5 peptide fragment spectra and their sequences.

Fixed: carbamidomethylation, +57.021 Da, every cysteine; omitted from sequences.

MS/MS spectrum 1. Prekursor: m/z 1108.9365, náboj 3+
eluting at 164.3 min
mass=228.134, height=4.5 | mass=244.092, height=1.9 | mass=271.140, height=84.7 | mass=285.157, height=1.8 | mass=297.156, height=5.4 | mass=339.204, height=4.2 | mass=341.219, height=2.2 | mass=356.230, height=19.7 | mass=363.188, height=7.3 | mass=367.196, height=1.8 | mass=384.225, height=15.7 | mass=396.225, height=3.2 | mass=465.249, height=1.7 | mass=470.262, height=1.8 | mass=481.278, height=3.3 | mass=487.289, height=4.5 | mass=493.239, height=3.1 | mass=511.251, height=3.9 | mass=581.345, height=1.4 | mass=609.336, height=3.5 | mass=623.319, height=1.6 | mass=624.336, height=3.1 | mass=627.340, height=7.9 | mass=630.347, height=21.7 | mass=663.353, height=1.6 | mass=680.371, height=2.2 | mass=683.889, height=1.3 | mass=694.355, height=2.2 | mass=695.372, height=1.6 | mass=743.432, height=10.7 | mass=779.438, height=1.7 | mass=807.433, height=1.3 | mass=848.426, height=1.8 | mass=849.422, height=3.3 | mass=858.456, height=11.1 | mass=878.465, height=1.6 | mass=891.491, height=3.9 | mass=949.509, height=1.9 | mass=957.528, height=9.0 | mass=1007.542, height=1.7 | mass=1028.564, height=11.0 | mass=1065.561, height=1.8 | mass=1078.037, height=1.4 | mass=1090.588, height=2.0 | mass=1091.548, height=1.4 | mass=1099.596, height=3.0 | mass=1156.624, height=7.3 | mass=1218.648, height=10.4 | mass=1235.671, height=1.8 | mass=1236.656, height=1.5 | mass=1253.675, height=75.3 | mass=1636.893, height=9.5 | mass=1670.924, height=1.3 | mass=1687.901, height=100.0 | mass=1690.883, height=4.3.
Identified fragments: 363.188 [y(3) +SEK], 630.347 [y(6) +PAV], 743.432 [y(7) +L], 858.456 [y(8) +D], 957.528 [y(9) +V], 1028.564 [y(10) +A], 1099.596 [y(11) +A], 1156.624 [y(12) +G], 1253.675 [y(13) +P], 627.340 [y(13)++], 683.889 [y(14)++ +L], 1636.893 [y(17) +GVN], 470.262 [y(9)-H2O++], 1235.671 [y(13)-H2O], 1236.656 [y(13)-NH3], 285.157 [b(2)-H2O], 384.225 [b(3)-H2O], 271.140 [internal GVN], 297.156 [internal PGAA], 339.204 [internal LPGA], 396.225 [internal PGAAV], 511.251 [internal PGAAVD]
Best match: [Acetyl]-FLVTEVENGGSLGSKKGVNLPGAAVDLPAVSEK - very likely, 85%
Species: Homo sapiens

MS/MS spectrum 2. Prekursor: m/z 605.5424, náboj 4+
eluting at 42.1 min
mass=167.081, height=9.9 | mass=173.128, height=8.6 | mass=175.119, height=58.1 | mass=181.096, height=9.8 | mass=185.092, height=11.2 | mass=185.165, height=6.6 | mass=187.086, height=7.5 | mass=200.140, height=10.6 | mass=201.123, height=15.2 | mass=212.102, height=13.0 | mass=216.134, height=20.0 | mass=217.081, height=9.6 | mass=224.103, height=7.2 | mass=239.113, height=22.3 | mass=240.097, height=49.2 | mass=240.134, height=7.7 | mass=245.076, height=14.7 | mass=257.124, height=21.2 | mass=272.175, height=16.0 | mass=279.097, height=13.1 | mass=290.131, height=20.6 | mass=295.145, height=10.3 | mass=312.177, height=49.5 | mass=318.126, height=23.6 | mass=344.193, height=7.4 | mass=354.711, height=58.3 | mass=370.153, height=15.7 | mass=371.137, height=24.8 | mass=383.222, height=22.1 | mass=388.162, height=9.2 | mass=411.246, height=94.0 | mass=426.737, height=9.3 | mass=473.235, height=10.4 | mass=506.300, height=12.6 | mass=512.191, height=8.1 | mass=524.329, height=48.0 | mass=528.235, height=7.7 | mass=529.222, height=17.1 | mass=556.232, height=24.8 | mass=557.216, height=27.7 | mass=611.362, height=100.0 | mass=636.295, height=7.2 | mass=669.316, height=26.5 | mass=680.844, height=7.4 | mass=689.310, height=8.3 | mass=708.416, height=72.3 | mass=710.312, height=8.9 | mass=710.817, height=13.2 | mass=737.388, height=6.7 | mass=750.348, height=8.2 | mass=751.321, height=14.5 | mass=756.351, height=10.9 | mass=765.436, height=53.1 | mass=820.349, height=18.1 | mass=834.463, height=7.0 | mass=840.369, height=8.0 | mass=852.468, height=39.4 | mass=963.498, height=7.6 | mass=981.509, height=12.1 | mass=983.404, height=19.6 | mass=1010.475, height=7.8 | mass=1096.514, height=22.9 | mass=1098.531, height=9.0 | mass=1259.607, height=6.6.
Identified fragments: 175.119 [y(1) +R], 312.177 [y(2) +H], 411.246 [y(3) +V], 524.329 [y(4) +I], 611.362 [y(5) +S], 708.416 [y(6) +P], 354.711 [y(6)++], 765.436 [y(7) +G], 383.222 [y(7)++], 852.468 [y(8) +S], 426.737 [y(8)++], 981.509 [y(9) +E], 1259.607 [y(11) +YD], 257.124 [b(2) +QQ], 388.162 [b(3) +M], 834.463 [y(8)-H2O], 963.498 [y(9)-H2O], 750.348 [y(13)-NH3++], 239.113 [b(2)-H2O], 240.097 [b(2)-NH3], 370.153 [b(3)-H2O], 371.137 [b(3)-NH3], 556.232 [b(4)-H2O], 557.216 [b(4)-NH3], 669.316 [b(5)-H2O], 756.351 [b(6)-H2O], 710.817 [b(11)-NH3++], 167.081 [internal PS-H2O], 173.128 [internal IS-CO], 185.092 [internal PS], 201.123 [internal IS], 216.134 [internal SK], 217.081 [internal ES], 245.076 [internal DE], 279.097 [internal YD], 290.131 [internal MW-CO], 318.126 [internal MW], 344.193 [internal SKQ], 473.235 [internal SKQE]
Best match: QQMWISKQEYDESGPSIVHR via the M+1 peak - very likely, 90%

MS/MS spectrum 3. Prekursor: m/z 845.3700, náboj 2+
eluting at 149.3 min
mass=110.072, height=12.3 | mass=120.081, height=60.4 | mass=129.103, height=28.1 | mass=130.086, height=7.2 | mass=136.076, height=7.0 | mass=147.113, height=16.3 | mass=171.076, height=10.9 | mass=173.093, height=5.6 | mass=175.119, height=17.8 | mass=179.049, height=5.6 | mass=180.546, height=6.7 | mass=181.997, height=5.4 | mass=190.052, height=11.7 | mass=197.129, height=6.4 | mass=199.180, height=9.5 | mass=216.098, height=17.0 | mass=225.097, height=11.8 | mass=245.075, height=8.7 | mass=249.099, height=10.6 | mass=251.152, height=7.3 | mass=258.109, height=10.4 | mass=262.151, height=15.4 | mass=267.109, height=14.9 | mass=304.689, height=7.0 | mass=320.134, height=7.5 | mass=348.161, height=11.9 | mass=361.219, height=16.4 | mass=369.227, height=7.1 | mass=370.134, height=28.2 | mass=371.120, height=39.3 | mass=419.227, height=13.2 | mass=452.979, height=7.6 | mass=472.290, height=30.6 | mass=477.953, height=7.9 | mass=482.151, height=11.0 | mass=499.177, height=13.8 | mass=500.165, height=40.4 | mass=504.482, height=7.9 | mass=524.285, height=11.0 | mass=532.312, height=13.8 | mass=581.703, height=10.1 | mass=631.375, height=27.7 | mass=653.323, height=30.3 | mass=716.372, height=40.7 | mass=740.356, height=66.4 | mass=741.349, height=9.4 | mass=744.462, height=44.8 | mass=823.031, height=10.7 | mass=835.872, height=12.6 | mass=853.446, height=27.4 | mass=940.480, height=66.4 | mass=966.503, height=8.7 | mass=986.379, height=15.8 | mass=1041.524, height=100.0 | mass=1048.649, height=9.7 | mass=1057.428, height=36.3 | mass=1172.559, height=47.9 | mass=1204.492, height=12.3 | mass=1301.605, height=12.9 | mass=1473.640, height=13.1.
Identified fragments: 175.119 [y(1) +R], 262.151 [y(2) +S], 361.219 [y(3) +V], 524.285 [y(4) +Y], 653.323 [y(5) +E], 740.356 [y(6) +S], 853.446 [y(7) +L], 940.480 [y(8) +S], 1041.524 [y(9) +T], 1172.559 [y(10) +M], 1301.605 [y(11) +E], 1473.640 [y(13) +GD], 216.098 [b(2) +QS], 370.134 [b(4)-H2O], 371.120 [b(4)-NH3], 499.177 [b(5)-H2O], 500.165 [b(5)-NH3], 835.872 [p-H2O++], 245.075 [internal DE], 136.076 [imm Y]
Best match: QSGDEMTSLSEYVSR via the M+1 peak - very likely, 90%
Species: Homo sapiens

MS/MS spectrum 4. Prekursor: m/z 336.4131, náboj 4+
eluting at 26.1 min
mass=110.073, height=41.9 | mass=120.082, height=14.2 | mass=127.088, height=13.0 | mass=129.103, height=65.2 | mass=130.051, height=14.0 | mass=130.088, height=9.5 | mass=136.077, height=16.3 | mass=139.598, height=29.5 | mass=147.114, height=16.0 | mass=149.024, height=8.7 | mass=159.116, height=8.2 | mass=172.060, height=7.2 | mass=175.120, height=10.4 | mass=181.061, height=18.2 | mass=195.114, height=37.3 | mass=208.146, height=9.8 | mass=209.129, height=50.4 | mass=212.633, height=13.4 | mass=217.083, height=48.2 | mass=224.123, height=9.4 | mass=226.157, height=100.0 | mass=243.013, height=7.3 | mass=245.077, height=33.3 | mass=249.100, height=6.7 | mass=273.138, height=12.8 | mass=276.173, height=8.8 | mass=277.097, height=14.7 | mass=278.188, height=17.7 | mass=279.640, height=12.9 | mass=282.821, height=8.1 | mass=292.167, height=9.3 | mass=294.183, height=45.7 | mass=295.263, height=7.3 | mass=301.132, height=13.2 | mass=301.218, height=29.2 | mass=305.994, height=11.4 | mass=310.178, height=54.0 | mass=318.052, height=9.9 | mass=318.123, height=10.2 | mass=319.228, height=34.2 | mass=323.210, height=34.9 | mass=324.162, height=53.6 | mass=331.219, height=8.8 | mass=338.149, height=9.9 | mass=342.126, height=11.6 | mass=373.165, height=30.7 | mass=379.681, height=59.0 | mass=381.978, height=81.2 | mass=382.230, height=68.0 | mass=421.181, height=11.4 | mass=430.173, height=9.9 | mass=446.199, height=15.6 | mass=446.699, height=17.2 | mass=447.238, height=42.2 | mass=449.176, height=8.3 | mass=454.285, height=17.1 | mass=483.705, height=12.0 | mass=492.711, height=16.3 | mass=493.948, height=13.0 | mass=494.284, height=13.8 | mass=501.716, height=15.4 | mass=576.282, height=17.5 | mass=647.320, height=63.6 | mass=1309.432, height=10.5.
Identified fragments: 147.114 [y(1) +K], 310.178 [y(2) +Y], 447.238 [y(3) +H], 224.123 [y(3)++], 576.282 [y(4) +E], 647.320 [y(5) +A], 324.162 [y(5)++], 446.199 [y(7)++ +DE], 373.165 [y(9)+++ +PE], 226.157 [b(2) +KP], 323.210 [b(3) +P], 129.103 [y(1)-H2O], 130.088 [y(1)-NH3], 292.167 [y(2)-H2O], 279.640 [y(4)-H2O++], 379.681 [y(6)-H2O++], 501.716 [y(8)-H2O++], 208.146 [b(2)-H2O], 209.129 [b(2)-NH3], 195.114 [internal PP], 217.083 [internal ED-CO], 245.077 [internal ED], 273.138 [internal HY-CO], 301.132 [internal HY], 338.149 [internal AEH], 430.173 [internal EHY], 110.073 [imm H], 136.077 [imm Y], 446.699 [y(7)++ iso1]
Best match: KPPEDEAEHYK - near certain, 99%
Species: Homo sapiens

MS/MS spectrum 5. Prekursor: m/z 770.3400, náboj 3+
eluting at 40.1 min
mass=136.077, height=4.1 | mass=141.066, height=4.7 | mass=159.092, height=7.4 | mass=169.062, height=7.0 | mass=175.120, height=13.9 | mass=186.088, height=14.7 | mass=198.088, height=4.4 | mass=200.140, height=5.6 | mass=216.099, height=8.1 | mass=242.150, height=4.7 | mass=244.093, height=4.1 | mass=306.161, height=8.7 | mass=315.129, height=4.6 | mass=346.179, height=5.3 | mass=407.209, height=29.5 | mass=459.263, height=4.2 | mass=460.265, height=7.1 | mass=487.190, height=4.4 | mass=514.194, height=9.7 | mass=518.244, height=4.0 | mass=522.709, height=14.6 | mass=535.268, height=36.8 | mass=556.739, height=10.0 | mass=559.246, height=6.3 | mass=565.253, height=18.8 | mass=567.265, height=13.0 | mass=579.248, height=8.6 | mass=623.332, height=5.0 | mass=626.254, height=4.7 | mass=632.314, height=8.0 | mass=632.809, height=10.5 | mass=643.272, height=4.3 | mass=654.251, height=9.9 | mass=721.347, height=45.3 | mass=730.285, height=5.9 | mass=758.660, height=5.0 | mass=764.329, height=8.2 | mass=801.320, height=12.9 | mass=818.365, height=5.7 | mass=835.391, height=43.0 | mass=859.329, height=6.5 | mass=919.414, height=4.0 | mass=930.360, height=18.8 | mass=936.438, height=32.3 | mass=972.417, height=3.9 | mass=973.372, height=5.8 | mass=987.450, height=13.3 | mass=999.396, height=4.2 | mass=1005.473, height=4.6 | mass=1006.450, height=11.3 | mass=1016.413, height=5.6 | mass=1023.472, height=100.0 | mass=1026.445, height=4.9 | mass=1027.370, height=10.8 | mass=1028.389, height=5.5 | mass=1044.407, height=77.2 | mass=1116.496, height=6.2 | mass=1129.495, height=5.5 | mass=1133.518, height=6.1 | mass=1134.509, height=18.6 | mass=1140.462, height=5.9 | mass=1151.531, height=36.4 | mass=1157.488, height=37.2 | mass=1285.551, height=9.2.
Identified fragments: 175.120 [y(1) +R], 306.161 [y(2) +M], 407.209 [y(3) +T], 535.268 [y(4) +Q], 721.347 [y(5) +W], 835.391 [y(6) +N], 936.438 [y(7) +T], 1023.472 [y(8) +S], 1151.531 [y(9) +Q], 632.809 [y(10)++ +I], 186.088 [b(2) +AN], 315.129 [b(3) +E], 654.251 [b(6) +SDH], 801.320 [b(7) +F], 930.360 [b(8) +E], 1044.407 [b(9) +N], 522.709 [b(9)++], 1157.488 [b(10) +I], 579.248 [b(10)++], 1285.551 [b(11) +Q], 518.244 [y(4)-NH3], 818.365 [y(6)-NH3], 919.414 [y(7)-NH3], 1006.450 [y(8)-NH3], 1133.518 [y(9)-H2O], 1134.509 [y(9)-NH3], 567.265 [y(9)-H2O++], 169.062 [b(2)-NH3], 1027.370 [b(9)-NH3], 514.194 [b(9)-NH3++], 1140.462 [b(10)-NH3], 626.254 [a(6)], 1016.413 [a(9)], 1129.495 [a(10)], 764.329 [p-NH3+++], 198.088 [internal QS-H2O], 216.099 [internal QS], 242.150 [internal IQ], 244.093 [internal NE], 159.092 [imm W]
Best match: ANESDHFENIQSTNWQTMR via the M+1 peak - very likely, 90%
Species: Homo sapiens

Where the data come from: The sample was taken from Homo sapiens. Peptide fragmentation: HCD.